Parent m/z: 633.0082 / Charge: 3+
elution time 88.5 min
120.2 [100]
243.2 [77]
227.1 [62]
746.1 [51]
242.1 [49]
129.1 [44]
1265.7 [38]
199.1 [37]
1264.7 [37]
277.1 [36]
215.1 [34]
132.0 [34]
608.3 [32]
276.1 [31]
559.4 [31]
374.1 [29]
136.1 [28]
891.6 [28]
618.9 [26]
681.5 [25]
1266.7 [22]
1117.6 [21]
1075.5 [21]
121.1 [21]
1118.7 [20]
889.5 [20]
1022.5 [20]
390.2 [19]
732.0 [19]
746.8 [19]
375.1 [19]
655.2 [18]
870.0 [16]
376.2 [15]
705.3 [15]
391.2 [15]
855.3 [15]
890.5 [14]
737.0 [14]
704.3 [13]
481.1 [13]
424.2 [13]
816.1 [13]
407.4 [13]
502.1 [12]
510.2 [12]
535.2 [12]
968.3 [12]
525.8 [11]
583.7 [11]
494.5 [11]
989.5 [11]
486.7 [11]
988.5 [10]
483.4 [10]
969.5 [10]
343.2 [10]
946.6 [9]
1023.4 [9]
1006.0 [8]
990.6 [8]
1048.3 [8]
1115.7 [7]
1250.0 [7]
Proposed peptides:
- KLTGKDVVFEFPEFQL (confidence 0.99)
Formula: C91H137N19O25
Monoisotopic mass: 1896.0033 Da
Intensity explained: 29%
Bonds covered: 7 of 15
Measured neutral mass: 1896.003 Da
Order taken from the database: K1-T3, G4-F9, F14-Q15
Annotation: 120.2: imm F, 132.0: y1, 242.1: b2 or y2-18, 343.2: b3, 390.2: y3-17, 510.2: b5-18, 559.4: b10(2+), 681.5: b12(2+), 737.0: b13-18(2+), 746.1: b13(2+), 988.5: b9, 1117.6: b10, 1264.7: b11

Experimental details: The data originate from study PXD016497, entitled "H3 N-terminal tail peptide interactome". The sample analysed here came from Xenopus laevis. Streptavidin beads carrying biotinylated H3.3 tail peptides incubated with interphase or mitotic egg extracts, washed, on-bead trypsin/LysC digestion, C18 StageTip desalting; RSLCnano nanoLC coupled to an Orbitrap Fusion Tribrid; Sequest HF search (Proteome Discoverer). Conditions of this sample: material: egg extract; extract: biotinylated H3.3 N-terminal tail peptide pull-down, streptavidin beads. The enzyme used for digestion was trypsin. Method used for fragmentation: HCD. The fragment scans are low resolution (about ±0.5 m/z).